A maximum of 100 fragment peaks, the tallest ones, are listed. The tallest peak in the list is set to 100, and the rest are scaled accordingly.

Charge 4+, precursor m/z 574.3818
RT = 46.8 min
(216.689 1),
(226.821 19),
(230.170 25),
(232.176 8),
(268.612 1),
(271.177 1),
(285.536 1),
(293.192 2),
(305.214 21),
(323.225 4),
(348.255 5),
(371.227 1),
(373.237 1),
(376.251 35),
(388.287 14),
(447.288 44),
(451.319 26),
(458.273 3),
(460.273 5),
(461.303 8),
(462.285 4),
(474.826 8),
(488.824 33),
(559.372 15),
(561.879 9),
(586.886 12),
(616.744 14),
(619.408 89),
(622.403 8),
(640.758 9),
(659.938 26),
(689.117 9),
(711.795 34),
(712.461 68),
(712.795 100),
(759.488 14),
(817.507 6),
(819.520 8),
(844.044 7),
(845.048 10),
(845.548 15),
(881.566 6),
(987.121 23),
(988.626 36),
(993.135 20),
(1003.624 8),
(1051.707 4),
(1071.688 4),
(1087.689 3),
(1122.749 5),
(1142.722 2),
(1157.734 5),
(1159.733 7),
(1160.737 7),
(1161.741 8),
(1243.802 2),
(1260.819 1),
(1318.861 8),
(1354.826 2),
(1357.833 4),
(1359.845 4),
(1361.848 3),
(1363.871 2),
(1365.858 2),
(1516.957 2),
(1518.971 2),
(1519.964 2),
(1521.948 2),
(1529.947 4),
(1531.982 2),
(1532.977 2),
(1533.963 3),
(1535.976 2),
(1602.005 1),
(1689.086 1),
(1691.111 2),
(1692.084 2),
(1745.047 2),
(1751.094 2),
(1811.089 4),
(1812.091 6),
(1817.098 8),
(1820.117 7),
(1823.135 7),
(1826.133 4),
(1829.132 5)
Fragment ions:
y1 +K[TMTpro] 451.32
y3 +PA 619.41
y4 +K[TMTpro] 1051.71
y5 +A 1122.75
y5^2+ 561.88
y7 +PV 1318.86
y7^2+ 659.94
y9^3+ +PK[TMTpro] 616.74
b1 +[TMTpro]-A 376.25
b2 +A 447.29
b4^2+ +PK[TMTpro] 488.82
b6^2+ +PV 586.89
b7 +A 1243.80
b7^2+ 622.40
b8^3+ +K[TMTpro] 559.37
a1 348.26
whole tag 305.21
Proposed peptide: [TMTpro]-AAPK[TMTpro]PVAK[TMTpro]PAK[TMTpro], 99%
PTMs: a TMTpro tag on the N-terminus, a TMTpro tag on K4, a TMTpro tag on K8 and a TMTpro tag on K11; Calculated mass: 2293.4992 Da; Mass error: -0.5 ppm; Explained intensity: 37%; Cleavages seen: 7 of 10; Protein's organism: Bdellovibrio bacteriovorus; Precursor neutral mass: 2293.498 Da; Order not shown by the fragments: P3-K4, P5-V6, P9-A10

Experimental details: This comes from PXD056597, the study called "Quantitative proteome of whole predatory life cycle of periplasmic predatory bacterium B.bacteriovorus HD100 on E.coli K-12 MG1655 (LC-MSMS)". Material from Bdellovibrio bacteriovorus HD100 was analysed. Recorded for this sample: strain: HD100 and K-12 MG1655; material: cell pellet; genotype: wild type; medium: Ca/HEPES buffer. The peptides result from digestion with trypsin. Tandem mass spectra were obtained on Orbitrap Fusion Lumos.